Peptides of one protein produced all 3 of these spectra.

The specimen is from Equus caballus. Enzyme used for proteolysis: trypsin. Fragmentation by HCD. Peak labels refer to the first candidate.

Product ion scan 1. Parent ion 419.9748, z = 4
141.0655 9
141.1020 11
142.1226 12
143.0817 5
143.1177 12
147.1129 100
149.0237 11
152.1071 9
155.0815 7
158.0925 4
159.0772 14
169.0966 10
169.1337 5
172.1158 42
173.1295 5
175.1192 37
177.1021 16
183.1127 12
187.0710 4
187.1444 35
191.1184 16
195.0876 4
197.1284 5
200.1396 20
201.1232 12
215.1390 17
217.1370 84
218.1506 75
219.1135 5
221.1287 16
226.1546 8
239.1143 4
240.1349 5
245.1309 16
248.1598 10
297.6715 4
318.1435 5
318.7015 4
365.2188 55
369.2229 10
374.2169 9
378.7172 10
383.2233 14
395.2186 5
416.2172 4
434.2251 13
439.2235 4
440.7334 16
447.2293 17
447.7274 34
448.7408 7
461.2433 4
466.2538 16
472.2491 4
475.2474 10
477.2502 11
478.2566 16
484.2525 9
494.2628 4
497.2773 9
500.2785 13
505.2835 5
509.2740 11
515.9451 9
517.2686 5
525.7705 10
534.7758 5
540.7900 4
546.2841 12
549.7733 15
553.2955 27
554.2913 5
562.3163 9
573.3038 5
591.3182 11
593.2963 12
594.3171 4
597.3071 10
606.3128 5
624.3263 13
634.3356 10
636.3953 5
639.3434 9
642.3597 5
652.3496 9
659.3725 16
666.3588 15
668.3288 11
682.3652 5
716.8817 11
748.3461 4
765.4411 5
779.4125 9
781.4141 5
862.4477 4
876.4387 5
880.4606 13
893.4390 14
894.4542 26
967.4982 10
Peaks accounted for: 147.1129 y1, 218.1506 y2, 365.2188 y3, 183.1127 y3²⁺, 553.2955 y5, 668.3288 y6, 781.4141 y7, 666.3588 y11²⁺, 716.8817 y12²⁺, 478.2566 y12³⁺, 515.9451 y13³⁺, 245.1309 b2, 639.3434 b5, 448.7408 b7²⁺, 505.2835 b8²⁺, 606.3128 b10²⁺, 200.1396 y2-H2O, 201.1232 y2-NH3, 893.4390 y8-NH3, 554.2913 b9-NH3²⁺, 597.3071 b10-H2O²⁺, 217.1370 a2
Ranking:
- MLTHRKEIDSTFAK (0.99)

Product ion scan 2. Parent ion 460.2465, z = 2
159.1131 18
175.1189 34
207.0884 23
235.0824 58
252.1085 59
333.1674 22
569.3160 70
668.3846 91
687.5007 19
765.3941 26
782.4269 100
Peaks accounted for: 175.1189 y1, 569.3160 y5, 668.3846 y6, 782.4269 y7, 252.1085 b2, 765.3941 y7-NH3, 235.0824 b2-NH3, 333.1674 b3-H2O
Ranking:
- HNVGHLSR (0.99)

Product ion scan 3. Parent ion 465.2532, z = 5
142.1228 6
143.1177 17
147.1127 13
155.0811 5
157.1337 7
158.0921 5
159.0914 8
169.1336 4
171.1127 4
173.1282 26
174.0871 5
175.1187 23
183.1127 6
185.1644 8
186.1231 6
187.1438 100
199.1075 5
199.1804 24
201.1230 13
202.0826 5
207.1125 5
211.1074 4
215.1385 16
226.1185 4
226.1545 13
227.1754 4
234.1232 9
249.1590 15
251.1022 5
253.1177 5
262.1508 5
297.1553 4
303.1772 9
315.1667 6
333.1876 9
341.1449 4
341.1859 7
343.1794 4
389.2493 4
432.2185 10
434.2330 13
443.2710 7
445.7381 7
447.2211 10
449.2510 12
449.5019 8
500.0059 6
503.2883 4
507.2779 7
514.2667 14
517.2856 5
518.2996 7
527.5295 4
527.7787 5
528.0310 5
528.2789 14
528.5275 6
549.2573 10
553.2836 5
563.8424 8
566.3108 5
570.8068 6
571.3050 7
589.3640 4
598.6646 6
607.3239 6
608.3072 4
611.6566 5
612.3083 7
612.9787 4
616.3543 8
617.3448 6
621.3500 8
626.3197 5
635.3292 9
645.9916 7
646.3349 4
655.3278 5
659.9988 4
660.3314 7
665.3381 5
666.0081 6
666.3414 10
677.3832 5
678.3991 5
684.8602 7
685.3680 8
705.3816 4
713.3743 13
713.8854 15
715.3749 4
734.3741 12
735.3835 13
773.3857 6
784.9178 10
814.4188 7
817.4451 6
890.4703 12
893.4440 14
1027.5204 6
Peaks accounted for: 175.1187 y1, 262.1508 y2, 333.1876 y3, 434.2330 y4, 549.2573 y5, 734.3741 y7, 890.4703 y9, 445.7381 y9²⁺, 1027.5204 y10, 514.2667 y10²⁺, 343.1794 y10³⁺, 570.8068 y11²⁺, 635.3292 y12²⁺, 684.8602 y13²⁺, 735.3835 y14²⁺, 784.9178 y15²⁺, 566.3108 y16³⁺, 598.6646 y17³⁺, 202.0826 b2, 315.1667 b3, 626.3197 b6, 158.0921 y1-NH3, 660.3314 y6-NH3, 297.1553 b3-H2O, 608.3072 b6-H2O, 518.2996 b10-H2O²⁺, 174.0871 a2, 571.3050 y11²⁺ 13C, 685.3680 y13²⁺ 13C
Ranking:
- NSIVDPKVTVEIHGVGKDTASR (0.99)

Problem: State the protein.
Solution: Phosphoinositide phospholipase C (PLCD1, A0A3Q2HRP7).

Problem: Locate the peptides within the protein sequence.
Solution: MLTHRKEIDSTFAK (307-320), HNVGHLSR (641-648), NSIVDPKVTVEIHGVGKDTASR (748-769).

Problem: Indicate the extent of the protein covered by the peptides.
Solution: The peptides include 44 of the 855 residues of the protein (5%).